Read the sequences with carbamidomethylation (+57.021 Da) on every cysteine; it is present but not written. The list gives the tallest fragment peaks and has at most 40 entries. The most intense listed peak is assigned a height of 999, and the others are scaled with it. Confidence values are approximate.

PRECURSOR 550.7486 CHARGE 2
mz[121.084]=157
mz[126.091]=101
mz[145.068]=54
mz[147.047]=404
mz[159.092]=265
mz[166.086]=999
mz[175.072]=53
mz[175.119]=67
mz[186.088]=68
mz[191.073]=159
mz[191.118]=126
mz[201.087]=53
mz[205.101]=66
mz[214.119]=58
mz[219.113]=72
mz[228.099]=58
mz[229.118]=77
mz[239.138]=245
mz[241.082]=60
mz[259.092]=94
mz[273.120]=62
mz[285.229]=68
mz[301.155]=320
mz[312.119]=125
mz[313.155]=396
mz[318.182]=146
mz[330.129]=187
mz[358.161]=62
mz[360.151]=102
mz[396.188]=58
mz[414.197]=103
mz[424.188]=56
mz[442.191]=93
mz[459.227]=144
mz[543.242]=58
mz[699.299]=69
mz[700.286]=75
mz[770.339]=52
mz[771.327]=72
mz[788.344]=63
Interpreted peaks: 166.09 -> y1 | 313.16 -> y2 | 175.07 -> b2 | 360.15 -> b4 | 788.34 -> b8 | 228.10 -> b3-H2O | 442.19 -> b5-NH3 | 699.30 -> b7-H2O | 700.29 -> b7-NH3 | 770.34 -> b8-H2O | 273.12 -> internal SAN | 312.12 -> internal EEA-H2O | 330.13 -> internal EEA | 358.16 -> internal VEE | 414.20 -> internal ANVE
Sequences that fit:
#1 SSANVEEAFF, very high, 99%
Molecular formula: C49H69N11O18
Mass error: +0.4 ppm
Intensity explained: 45%
Cleavages seen: 4 of 9
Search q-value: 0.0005
Organism: Homo sapiens
Neutral mass: 1099.483 Da
Peptide ends: one end was not made by the enzyme
Order taken from the database: A3-N4, V5-A8

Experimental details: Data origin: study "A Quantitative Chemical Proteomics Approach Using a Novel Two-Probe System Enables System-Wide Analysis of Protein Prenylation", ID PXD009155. Organisms in this study: Homo sapiens and Mus musculus. The proteins were cleaved with trypsin. Instrument for these spectra: Q Exactive.